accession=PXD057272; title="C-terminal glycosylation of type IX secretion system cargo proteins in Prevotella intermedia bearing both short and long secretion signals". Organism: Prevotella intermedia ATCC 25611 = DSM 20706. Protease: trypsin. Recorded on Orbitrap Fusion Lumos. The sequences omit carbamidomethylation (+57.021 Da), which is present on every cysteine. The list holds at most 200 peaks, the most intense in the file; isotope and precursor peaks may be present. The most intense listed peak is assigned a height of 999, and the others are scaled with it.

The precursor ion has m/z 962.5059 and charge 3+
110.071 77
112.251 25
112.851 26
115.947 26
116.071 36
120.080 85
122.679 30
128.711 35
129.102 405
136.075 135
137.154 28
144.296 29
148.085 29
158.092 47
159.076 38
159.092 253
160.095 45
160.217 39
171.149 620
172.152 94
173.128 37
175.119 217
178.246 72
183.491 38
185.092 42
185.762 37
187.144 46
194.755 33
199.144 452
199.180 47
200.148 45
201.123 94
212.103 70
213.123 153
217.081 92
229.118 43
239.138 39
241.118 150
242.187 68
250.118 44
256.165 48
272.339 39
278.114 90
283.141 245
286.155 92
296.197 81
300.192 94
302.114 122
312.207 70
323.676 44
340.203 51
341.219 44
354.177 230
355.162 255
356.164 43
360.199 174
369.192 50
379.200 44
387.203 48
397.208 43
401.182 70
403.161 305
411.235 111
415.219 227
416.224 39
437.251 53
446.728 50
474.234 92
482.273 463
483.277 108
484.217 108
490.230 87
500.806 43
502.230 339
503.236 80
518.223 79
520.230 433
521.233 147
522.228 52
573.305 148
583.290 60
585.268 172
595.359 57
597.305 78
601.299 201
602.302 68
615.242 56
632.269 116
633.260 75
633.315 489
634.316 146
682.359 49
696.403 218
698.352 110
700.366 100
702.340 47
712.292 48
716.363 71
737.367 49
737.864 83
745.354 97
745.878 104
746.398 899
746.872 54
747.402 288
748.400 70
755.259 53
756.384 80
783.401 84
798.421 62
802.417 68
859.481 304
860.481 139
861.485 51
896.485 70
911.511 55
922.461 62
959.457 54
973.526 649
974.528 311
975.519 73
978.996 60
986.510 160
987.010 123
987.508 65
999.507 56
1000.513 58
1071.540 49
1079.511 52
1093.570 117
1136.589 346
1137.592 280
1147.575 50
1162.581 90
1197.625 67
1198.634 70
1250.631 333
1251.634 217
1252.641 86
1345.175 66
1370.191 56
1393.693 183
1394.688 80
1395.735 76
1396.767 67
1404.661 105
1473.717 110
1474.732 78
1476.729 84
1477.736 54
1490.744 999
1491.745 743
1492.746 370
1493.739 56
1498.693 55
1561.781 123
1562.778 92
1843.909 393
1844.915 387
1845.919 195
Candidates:
* VVTDWVTIKPNAAPE[Methyl]NYNILICGQR, 0.90
Elemental formula: C129H205N35O38S | Intensity explained: 75% | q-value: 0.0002 | Order not fixed by the main ion series: T7-I8, P10-A12, G23-Q24
Annotation: 175.119 y1, 360.199 y3, 520.230 y4, 633.315 y5, 746.398 y6, 859.481 y7, 973.526 y8, 1136.589 y9, 1250.631 y10, 1393.693 y11, 1490.744 y12, 745.878 y12++, 1561.781 y13, 1843.909 y16, 922.461 y16++, 986.510 y17++, 1093.570 y19++, 199.144 b2, 300.192 b3, 415.219 b4, 601.299 b5, 700.366 b6, 158.092 y1-NH3, 286.155 y2-NH3, 1473.717 y12-NH3, 737.367 y12-NH3++, 397.208 b4-H2O, 583.290 b5-H2O, 682.359 b6-H2O, 783.401 b7-H2O, 896.485 b8-H2O, 171.149 a2, 573.305 a5, 173.128 VT-CO internal, 201.123 VT internal, 212.103 PN internal, 213.123 PE[Methyl]-CO internal, 217.081 TD internal, 241.118 PE[Methyl] internal, 242.187 IK internal, 250.118 NY-CO internal, 278.114 NY internal, 283.141 PNA internal, 302.114 DW internal, 341.219 NIL internal, 354.177 PNAA internal, 355.162 PE[Methyl]N internal, 369.192 WVT-H2O internal, 387.203 WVT internal, 401.182 DWV internal, 403.161 TDW internal, 411.235 KPNA internal, 502.230 VTDW internal, 518.223 PE[Methyl]NY internal, 632.269 PE[Methyl]NYN internal, 745.354 PE[Methyl]NYNI internal, 136.075 Y immonium, 159.092 W immonium, 160.095 W immonium 13C, 172.152 a2 13C, 200.148 b2 13C, 356.164 PE[Methyl]N internal 13C, 416.224 b4 13C, 503.236 VTDW internal 13C, 521.233 y4 13C, 602.302 b5 13C, 634.316 y5 13C, 737.864 y12-NH3++ 13C, 747.402 y6 13C, 748.400 y6 13C2, 860.481 y7 13C, 861.485 y7 13C2, 974.528 y8 13C, 987.010 y17++ 13C, 987.508 y17++ 13C2, 1137.592 y9 13C, 1251.634 y10 13C, 1252.641 y10 13C2, 1394.688 y11 13C, 1474.732 y12-NH3 13C, 1491.745 y12 13C, 1492.746 y12 13C2, 1493.739 y12 13C3, 1562.778 y13 13C, 1844.915 y16 13C, 1845.919 y16 13C2